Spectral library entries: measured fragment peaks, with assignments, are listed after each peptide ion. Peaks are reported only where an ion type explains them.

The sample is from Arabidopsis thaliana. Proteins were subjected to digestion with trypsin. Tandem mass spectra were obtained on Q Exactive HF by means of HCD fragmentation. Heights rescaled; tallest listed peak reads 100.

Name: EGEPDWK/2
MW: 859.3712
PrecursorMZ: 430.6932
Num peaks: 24
102.055 57 a1+
129.103 20 y1-H2O+
130.086 18 y1-NH3+
147.113 29 y1+
159.078 3 a2+
159.091 13 Imm-W
169.061 50 b2-H2O+
185.093 2 int(PD-CO)
187.072 15 b2+
209.091 5 int(EP-H2O)
213.087 31 int(PD)
227.103 3 int(EP)
273.139 35 y4++
298.103 14 b3-H2O+
315.183 3 y2-H2O+
316.118 3 b3+
316.166 10 y2-NH3+
333.192 100 y2+
399.166 10 int(PDW)
448.220 30 y3+
527.264 3 y4-H2O+
545.272 95 y4+
656.306 9 y5-H2O+
731.336 4 y6+
ID confidence: 0.99

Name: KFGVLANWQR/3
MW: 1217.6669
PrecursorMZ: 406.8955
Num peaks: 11
120.081 28 Imm-F
159.092 35 Imm-W
175.119 32 y1+
303.179 34 y2+
432.259 85 b4+
489.256 100 y3+
545.348 47 b5+
586.275 47 y4-NH3+
603.300 48 y4+
657.306 78 y5-NH3+
674.328 25 y5+
ID confidence: 0.99